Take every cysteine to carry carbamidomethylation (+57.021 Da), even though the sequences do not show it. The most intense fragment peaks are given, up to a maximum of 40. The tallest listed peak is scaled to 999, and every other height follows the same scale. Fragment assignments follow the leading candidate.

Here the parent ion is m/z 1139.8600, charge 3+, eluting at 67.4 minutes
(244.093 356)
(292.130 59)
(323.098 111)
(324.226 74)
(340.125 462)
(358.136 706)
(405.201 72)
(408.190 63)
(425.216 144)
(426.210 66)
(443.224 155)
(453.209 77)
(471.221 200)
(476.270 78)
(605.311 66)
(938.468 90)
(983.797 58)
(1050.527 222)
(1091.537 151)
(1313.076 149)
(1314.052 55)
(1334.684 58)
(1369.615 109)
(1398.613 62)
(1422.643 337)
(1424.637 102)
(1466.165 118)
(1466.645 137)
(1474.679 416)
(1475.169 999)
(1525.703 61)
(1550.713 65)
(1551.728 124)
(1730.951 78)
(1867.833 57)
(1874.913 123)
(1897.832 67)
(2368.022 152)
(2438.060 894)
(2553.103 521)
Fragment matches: 476.27: y4, 605.31: y5, 1050.53: y10, 1422.64: y13, 1550.71: y14, 2553.10: y23, 244.09: b2, 358.14: b3, 471.22: b4, 1867.83: b17, 2368.02: b21, 340.13: b3-18, 453.21: b4-18, 1398.61: b26-17^2+, 443.22: a4, 324.23: internal IPI
Interpretation: ENNIPIIANAGWQEN(+0.98)SDKPCDTGSSIEELSK
Match probability: 0.50
Also possible: ENNIPIIAN(+0.98)AGWQENSDKPCDTGSSIEELSK, probability 0.20; ENNIPIIANAGWQ(+0.98)ENSDKPCDTGSSIEELSK, probability 0.10

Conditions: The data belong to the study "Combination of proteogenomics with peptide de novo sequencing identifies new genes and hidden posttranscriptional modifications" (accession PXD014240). Material from Sordaria macrospora was analysed. Recorded for this sample: strain: R19027 (wild type); genotype: wild type; genome: PRJNA391581; material: mycelium; time: 7 days; medium: BMM liquid medium; method: trypsin digestion, pH 8. The proteins had been digested by trypsin.